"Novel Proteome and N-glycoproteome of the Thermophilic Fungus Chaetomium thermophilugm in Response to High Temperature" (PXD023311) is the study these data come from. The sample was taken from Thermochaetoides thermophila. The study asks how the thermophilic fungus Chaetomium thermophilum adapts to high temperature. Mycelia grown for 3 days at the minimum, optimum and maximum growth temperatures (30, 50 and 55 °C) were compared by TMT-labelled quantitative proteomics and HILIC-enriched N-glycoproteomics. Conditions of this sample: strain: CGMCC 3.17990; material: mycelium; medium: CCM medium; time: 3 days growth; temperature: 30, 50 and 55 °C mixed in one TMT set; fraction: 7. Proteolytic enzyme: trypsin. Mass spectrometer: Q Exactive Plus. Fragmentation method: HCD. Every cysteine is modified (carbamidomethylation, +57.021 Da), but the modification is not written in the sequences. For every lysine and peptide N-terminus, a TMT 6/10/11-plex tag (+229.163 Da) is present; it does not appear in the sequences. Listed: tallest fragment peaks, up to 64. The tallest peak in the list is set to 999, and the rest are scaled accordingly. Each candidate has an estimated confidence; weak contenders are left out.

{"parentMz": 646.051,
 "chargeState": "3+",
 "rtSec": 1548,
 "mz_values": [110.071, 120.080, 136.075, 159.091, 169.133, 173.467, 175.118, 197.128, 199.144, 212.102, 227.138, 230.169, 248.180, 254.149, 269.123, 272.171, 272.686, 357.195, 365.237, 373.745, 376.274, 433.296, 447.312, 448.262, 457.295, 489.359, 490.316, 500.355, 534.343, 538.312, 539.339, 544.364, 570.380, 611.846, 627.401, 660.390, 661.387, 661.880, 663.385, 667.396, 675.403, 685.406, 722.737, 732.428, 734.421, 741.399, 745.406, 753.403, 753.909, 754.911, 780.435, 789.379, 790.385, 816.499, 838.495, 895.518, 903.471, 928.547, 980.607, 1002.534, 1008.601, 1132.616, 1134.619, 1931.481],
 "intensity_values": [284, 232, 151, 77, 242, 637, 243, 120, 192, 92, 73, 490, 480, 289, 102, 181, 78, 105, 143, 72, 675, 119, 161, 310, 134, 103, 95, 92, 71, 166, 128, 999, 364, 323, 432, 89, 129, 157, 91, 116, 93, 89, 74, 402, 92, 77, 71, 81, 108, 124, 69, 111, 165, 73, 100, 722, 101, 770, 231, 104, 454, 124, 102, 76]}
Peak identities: 376.274 = y1; 447.312 = y2; 544.364 = y3; 272.686 = y3^2+; 675.403 = y4; 732.428 = y5; 928.547 = y7; 457.295 = b3; 570.380 = b4; 627.401 = b5; 838.495 = b7; 895.518 = b8; 1008.601 = b9; 980.607 = a9; 169.133 = PV-CO internal; 197.128 = PV internal; 212.102 = PN internal; 254.149 = PVG internal; 269.123 = GPN internal; 230.169 = whole tag
Best hit: GVALGPNGIPVGMPAK, probability 0.99
Mods: only the fixed ones
Formula: C82[13C]8H152N20[15N]2O22S
Backbone bonds with an ion: 11 of 15
Protein match: Nucleolar protein 58 (CTHT_0006520, G0RYF6)
Order not shown by the fragments: G1-A3, P6-N7, P10-V11